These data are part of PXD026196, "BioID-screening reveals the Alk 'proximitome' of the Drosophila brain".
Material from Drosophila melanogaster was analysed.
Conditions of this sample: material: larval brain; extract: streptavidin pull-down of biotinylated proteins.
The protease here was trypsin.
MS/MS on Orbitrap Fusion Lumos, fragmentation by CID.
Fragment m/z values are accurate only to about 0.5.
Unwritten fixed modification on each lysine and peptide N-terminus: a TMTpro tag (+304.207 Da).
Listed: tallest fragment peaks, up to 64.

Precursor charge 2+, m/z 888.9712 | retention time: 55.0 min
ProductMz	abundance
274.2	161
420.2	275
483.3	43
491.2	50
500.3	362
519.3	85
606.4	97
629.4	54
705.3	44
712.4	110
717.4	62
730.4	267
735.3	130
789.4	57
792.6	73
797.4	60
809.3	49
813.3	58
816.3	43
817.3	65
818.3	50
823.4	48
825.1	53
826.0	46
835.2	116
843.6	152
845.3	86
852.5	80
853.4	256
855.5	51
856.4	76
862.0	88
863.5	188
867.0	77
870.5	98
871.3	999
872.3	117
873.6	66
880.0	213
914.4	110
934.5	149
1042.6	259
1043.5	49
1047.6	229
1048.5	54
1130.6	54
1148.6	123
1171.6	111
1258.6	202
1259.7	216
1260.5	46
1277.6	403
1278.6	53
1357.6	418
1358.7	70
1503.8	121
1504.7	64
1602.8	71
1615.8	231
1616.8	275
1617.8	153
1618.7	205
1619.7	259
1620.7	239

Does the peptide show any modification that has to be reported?
Modifications to report: none.

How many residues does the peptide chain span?
14 residues long.

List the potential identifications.
DVSEGAALTEPEVR - 0.99

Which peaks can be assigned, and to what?
274.2 y2 | 420.2 b1 | 483.3 y4-NH3 | 491.2 a2 | 500.3 y4 | 519.3 b2 | 606.4 b3 | 629.4 y5 | 712.4 y6-H2O | 717.4 b4-H2O | 730.4 y6 | 735.3 b4 | 792.6 b5 | 843.6 y7 | 845.3 b6-H2O | 863.5 b6 | 880.0 prec-H2O++ | 914.4 y8 | 934.5 b7 | 1042.6 y10 | 1043.5 y10 isotope | 1047.6 b8 | 1048.5 b8 isotope | 1130.6 b9-H2O | 1148.6 b9 | 1171.6 y11 | 1258.6 y12 | 1259.7 b10-H2O | 1277.6 b10 | 1278.6 b10 isotope | 1357.6 y13 | 1358.7 y13 isotope | 1503.8 b12 | 1504.7 b12 isotope | 1602.8 b13